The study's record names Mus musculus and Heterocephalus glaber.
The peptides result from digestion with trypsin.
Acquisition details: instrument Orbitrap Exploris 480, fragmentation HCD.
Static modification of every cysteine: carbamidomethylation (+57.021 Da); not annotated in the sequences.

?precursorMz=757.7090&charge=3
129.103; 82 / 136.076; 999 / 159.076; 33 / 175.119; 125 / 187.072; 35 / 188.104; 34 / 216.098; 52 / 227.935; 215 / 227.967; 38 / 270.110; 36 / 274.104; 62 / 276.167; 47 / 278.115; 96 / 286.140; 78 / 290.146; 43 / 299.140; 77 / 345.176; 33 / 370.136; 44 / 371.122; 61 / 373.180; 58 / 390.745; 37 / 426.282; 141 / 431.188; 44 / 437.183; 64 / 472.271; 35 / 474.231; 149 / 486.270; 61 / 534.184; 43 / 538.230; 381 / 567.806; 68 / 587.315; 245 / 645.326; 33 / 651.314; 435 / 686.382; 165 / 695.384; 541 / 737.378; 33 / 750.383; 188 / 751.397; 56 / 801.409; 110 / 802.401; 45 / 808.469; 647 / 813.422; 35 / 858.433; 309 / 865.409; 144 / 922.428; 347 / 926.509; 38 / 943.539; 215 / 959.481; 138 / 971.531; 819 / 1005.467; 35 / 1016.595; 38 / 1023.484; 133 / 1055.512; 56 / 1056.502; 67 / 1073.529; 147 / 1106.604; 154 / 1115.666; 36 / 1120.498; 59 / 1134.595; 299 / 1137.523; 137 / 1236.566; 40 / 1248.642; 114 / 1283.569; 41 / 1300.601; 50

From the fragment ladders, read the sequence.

The precursor m/z of 757.7090 at charge 3+ translates to a neutral mass of 2270.105 Da.

y series, C-terminal end first, starting from the mass of water plus a proton (19.018):
y1 175.119: +156.101 = R
y2 290.146: +115.027 = D
y3 437.183: +147.037 = M(+15.99)
y4 538.230: +101.047 = T
y5 651.314: +113.084 = L/I
y6 750.383: +99.069 = V
y7 865.409: +115.026 = D
y8 922.428: +57.019 = G
y9 1023.484: +101.056 = T
y10 1137.523: +114.039 = N
Last y -> MH+ (whole peptide): 1133.59 = an unassigned stretch

b ions: N-terminus first, starting mass one proton (1.007):
b 426.282: +425.275 = an unassigned stretch
b 695.384: +269.102 = an unassigned stretch
b 808.469: +113.085 = L/I
b 971.531: +163.062 = Y
b 1134.595: +163.064 = Y
b 1248.642: +114.047 = N

Together the steps give {425.275}{269.102}LYYNTGDVLTM(+15.99)DR, with each open stretch written as its mass. Each L may be isoleucine.

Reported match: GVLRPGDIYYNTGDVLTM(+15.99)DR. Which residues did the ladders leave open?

- GVLR: calculated 425.275, observed 425.275
- PGD: calculated 269.101, observed 269.102
Its calculated mass is 2270.100 Da, and the precursor gives 2270.105.

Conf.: high
Assigned peaks: {"175.119": "y1", "290.146": "y2", "437.183": "y3", "538.230": "y4", "651.314": "y5", "750.383": "y6", "865.409": "y7", "922.428": "y8", "1023.484": "y9", "1137.523": "y10", "426.282": "b4", "695.384": "b7", "808.469": "b8", "971.531": "b9", "486.270": "b9^2+", "1134.595": "b10", "567.806": "b10^2+", "1248.642": "b11", "474.231": "y4-64", "587.315": "y5-64", "686.382": "y6-64", "801.409": "y7-64", "858.433": "y8-64", "959.481": "y9-64", "1005.467": "y9-18", "1073.529": "y10-64", "1120.498": "y10-17", "1283.569": "y11-17", "129.103": "a2", "943.539": "a9", "1106.604": "a10", "159.076": "internal TG", "188.104": "internal NT-28", "216.098": "internal NT", "270.110": "internal PGD", "274.104": "internal TGD", "278.115": "internal YN", "286.140": "internal GDI", "136.076": "imm(Y)"}